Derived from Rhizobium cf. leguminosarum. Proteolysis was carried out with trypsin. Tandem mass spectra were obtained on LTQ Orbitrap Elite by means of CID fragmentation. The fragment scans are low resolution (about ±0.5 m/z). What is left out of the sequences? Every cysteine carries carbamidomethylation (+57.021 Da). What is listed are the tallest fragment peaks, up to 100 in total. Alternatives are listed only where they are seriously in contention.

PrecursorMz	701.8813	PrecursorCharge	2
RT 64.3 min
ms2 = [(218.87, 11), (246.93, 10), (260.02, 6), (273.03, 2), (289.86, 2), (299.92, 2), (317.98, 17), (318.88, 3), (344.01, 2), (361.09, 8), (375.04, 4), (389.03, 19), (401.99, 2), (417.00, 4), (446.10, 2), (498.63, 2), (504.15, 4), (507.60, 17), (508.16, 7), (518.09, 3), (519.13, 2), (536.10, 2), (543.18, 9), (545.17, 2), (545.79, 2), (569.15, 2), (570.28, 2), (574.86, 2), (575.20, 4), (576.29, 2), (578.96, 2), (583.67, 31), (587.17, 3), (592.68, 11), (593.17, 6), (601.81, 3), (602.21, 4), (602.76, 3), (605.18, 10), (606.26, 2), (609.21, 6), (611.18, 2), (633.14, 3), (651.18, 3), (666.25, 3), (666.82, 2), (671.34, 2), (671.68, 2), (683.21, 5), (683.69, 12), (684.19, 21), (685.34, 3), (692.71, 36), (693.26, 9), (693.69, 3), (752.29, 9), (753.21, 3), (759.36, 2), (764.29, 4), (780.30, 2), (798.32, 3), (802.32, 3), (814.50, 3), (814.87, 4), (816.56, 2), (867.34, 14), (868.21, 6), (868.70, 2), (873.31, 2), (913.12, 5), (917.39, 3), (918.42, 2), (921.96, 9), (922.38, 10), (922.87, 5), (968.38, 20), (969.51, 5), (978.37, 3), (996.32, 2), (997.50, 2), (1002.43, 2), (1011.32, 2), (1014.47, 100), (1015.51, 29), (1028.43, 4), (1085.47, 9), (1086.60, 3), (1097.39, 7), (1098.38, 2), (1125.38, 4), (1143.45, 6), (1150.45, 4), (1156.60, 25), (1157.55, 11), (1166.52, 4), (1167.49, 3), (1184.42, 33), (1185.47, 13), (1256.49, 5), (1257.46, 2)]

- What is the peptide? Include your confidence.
  FVAAPDGTVVADLK (very strong)

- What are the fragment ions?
  a2 218.87; b2 246.93; y2 260.02; b3 317.98; a4 361.09; y3 375.04; b4 389.03; y4 446.10; y10^2 507.60; y11^2 543.18; y5 545.17; prec-H2O^2 692.71; b8 759.36; y8 802.32; y9 917.39; y10-H2O 996.32; y10 1014.47; y10 M+1 1015.51; b11 1028.43; y11 1085.47; y11 M+1 1086.60; b12-H2O 1125.38; b12 1143.45; y12 1156.60; y12 M+1 1157.55; b13 1256.49; b13 M+1 1257.46